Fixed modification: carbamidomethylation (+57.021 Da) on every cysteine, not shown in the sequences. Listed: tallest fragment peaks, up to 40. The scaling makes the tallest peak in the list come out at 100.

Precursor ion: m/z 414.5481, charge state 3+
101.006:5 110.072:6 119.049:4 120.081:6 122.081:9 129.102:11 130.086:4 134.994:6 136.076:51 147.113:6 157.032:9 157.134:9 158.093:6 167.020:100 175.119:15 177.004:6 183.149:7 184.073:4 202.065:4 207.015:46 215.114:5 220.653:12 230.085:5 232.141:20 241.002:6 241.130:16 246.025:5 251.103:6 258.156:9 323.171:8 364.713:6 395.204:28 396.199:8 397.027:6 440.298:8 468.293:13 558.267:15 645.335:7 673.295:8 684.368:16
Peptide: TRPLTDYYGR
Probability correct: 0.99
Other possibilities: none
Formula: C55H84N16O17; Share of listed intensity explained: 40%; Cleavages seen: 7 of 9; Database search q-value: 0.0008
Fragment ions:
101.006 5 ?
110.072 6 ?
119.049 4 ?
120.081 6 ?
122.081 9 ?
129.102 11 ?
130.086 4 ?
134.994 6 ?
136.076 51 immonium Y
147.113 6 ?
157.032 9 ?
157.134 9 ?
158.093 6 y1-NH3
167.020 100 ?
175.119 15 y1
177.004 6 ?
183.149 7 ?
184.073 4 ?
202.065 4 ?
207.015 46 ?
215.114 5 y2-NH3
220.653 12 ?
230.085 5 ?
232.141 20 y2
241.002 6 ?
241.130 16 b2-NH3
246.025 5 ?
251.103 6 ?
258.156 9 b2
323.171 8 ?
364.713 6 ?
395.204 28 y3
396.199 8 ?
397.027 6 ?
440.298 8 a4
468.293 13 b4
558.267 15 y4
645.335 7 ?
673.295 8 y5
684.368 16 b6

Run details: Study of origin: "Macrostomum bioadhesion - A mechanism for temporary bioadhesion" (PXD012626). Source organism: Macrostomum lignano. Sample conditions: strain: DV1. For digestion, trypsin was used. MS/MS on Q Exactive, fragmentation by HCD.